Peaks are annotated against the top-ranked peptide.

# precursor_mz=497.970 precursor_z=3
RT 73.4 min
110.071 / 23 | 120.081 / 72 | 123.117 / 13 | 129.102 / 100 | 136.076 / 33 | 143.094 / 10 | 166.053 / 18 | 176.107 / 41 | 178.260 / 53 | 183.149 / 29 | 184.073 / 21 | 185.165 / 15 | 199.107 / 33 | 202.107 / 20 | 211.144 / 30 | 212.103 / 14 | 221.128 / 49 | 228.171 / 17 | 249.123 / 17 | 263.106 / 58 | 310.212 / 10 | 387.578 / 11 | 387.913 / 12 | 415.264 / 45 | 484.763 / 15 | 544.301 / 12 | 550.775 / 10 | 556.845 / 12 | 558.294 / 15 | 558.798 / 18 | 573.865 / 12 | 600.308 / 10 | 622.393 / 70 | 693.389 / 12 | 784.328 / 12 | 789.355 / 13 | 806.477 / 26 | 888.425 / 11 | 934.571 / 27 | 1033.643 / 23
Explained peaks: 693.389 -> y5, 806.477 -> y6 +L, 934.571 -> y7 +K, 1033.643 -> y8 +V, 573.865 -> y9 2+ +L, 622.393 -> y10 2+ +P, 415.264 -> y10 3+, 249.123 -> b2 +FT, 221.128 -> a2, 310.212 -> int(PLV), 120.081 -> immonium F, 136.076 -> immonium Y
Likeliest peptide: FTPLVKLERLYL (0.99)
Intensity explained: 38%; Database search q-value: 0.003; Source protein: Decorin (DCN, P07585); Location: 125-136; Species: Homo sapiens; Neutral mass: 1490.888 Da; Order not fixed by the main ion series: F1-T2, E8-L12

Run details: The sample was sourced from Homo sapiens. Experimental condition: material: brain tumor tissue; clinical group: medulloblastoma; extract: HLA class II immunoprecipitation (Tü39 and L243). Protease treatment was omitted before the peptides were measured. Mass spectrometer Orbitrap Fusion Lumos, fragmentation HCD.